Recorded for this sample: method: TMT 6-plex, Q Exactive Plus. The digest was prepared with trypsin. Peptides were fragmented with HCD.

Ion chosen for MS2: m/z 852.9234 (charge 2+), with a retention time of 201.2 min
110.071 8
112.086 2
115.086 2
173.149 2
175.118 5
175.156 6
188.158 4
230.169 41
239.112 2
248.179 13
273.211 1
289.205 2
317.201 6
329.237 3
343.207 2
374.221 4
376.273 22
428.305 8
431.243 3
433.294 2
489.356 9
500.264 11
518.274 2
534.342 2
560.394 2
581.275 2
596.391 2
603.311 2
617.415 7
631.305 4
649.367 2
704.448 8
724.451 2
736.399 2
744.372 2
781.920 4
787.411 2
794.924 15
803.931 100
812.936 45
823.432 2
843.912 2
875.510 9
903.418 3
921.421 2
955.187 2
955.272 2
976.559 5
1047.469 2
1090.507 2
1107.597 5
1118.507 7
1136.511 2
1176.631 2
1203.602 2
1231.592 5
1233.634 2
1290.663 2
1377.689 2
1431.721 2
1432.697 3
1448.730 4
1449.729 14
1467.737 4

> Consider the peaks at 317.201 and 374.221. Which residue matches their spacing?
The residue mass of glycine (G) is 57.021, which matches the gap of 57.020.

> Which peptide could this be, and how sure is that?
1) [TMT6plex]-SGGS[Phospho]MTGNSGALK[TMT6plex] (98%)

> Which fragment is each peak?
230.169 = intact tag | 289.205 = a1 | 317.201 = b1 | 374.221 = b2 | 376.273 = y1 | 431.243 = b3 | 489.356 = y2 | 500.264 = b4-H3PO4 | 560.394 = y3 | 617.415 = y4 | 631.305 = b5-H3PO4 | 704.448 = y5 | 803.931 = precursor-H3PO4^2 | 843.912 = precursor-H2O^2 | 875.510 = y7 | 903.418 = b8-H3PO4 | 976.559 = y8 | 1047.469 = b10-H3PO4 | 1107.597 = y9 | 1118.507 = b11-H3PO4 | 1231.592 = b12-H3PO4 | 1233.634 = y11-H3PO4 | 1290.663 = y12-H3PO4

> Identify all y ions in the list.
y1, y2, y3, y4, y5, y7, y8 and y9.

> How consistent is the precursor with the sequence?
That is an error of +0.2 ppm, since the calculated m/z is 852.9232.

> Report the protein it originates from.
Uncharacterized protein (CHLRE_06g291850v5, A0A2K3DQB9), residues 174 to 186.